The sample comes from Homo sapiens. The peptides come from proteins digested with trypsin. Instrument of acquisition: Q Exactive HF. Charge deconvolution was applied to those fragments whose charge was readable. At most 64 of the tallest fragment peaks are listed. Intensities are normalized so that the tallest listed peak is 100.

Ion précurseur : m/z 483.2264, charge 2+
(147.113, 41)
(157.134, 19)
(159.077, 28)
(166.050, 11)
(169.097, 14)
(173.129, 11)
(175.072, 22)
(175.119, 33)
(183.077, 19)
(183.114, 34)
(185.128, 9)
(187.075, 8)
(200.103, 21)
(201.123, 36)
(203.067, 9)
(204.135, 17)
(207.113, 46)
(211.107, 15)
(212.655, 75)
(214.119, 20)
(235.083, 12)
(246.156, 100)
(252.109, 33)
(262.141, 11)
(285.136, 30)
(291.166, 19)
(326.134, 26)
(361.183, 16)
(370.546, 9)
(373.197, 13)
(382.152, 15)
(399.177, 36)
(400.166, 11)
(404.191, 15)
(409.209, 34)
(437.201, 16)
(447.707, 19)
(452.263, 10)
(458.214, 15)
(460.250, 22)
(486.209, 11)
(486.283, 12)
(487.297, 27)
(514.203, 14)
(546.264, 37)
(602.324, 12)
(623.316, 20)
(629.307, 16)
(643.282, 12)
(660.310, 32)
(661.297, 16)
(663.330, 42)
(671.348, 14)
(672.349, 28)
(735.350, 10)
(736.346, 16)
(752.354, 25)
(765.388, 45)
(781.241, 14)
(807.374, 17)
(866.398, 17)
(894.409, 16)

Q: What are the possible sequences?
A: ASFNHFDK, 99%

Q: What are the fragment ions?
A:
  147.113 y1+
  159.077 b2+
  262.141 y2+
  404.191 y6++
  409.209 y3+
  447.707 y7++
  546.264 y4+
  643.282 y5-NH3+
  660.310 y5+
  807.374 y6+
  894.409 y7+

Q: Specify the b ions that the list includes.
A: b2.

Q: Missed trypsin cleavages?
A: Missed cleavages: none.

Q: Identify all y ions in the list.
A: y1, y2, y3, y4, y5, y6 and y7.

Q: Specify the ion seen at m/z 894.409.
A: m/z 894.409 is y7+: the last 7 residues (SFNHFDK), charge 1+.